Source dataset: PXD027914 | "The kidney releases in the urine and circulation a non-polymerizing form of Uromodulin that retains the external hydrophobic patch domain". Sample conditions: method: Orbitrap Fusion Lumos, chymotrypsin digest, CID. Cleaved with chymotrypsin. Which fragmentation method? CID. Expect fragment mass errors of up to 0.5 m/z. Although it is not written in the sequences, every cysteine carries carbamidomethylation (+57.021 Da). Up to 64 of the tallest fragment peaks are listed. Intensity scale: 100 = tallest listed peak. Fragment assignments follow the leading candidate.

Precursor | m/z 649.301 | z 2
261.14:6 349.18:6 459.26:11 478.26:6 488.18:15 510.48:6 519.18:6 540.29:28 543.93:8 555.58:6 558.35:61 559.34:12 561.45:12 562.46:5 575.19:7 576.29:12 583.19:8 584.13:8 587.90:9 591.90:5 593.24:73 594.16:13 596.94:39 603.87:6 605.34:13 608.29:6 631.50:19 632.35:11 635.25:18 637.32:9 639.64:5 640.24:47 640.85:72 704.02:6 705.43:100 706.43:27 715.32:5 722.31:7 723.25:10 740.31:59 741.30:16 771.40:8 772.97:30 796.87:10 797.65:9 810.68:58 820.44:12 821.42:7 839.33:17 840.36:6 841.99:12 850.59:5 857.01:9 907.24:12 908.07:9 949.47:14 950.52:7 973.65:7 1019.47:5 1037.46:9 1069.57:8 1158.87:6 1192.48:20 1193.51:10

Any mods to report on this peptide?
No modification to report.

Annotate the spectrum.
349.18,y3 +NES
478.26,y4 +E
593.24,y5 +D
740.31,y6 +F
839.33,y7 +V
1037.46,y9 +PT
261.14,b2 +LF
459.26,b4 +PT
558.35,b5 +V
705.43,b6 +F
820.44,b7 +D
949.47,b8 +E
1192.48,b10 +NE
575.19,y5-H2O
576.29,y5-NH3
722.31,y6-H2O
723.25,y6-NH3
1019.47,y9-H2O
540.29,b5-H2O
640.24,p-H2O++
559.34,b5 isotope
594.16,y5 isotope
706.43,b6 isotope
741.30,y6 isotope
840.36,y7 isotope
950.52,b8 isotope
1193.51,b10 isotope

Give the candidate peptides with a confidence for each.
LFPTVFDENES
Probability: 99%

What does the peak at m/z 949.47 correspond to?
The ion observed at m/z 949.47 is b8. It represents the first 8 residues (LFPTVFDE), charge 1+.

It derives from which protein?
Ceruloplasmin (CP, P00450), residues 580 to 590.

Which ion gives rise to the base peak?
The ion observed at m/z 705.43 is b6. It represents the first 6 residues (LFPTVF), charge 1+.

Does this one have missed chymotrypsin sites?
2 (after L1 and F6).